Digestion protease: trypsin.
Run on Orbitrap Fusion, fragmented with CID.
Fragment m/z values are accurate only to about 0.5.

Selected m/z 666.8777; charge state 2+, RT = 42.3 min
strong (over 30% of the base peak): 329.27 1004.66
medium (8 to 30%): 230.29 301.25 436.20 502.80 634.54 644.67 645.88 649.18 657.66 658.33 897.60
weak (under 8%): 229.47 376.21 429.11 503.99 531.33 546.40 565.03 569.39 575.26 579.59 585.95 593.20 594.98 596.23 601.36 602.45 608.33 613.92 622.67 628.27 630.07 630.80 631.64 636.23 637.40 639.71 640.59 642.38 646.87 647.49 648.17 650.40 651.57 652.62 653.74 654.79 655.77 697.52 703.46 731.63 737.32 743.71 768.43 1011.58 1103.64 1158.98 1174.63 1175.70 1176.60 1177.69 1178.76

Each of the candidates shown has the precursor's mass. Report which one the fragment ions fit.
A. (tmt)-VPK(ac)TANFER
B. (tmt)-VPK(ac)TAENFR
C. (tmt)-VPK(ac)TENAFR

The answer is B, (tmt)-VPK(ac)TAENFR.

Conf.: confident
Assigned peaks: 301.25 a1 | 329.27 b1 | 436.20 y3 | 502.80 y8^2+ | 596.23 b3 | 636.23 y5 | 657.66 prec-H2O^2+ | 697.52 b4 | 737.32 y6 | 768.43 b5 | 897.60 b6 | 1004.66 y8 | 1011.58 b7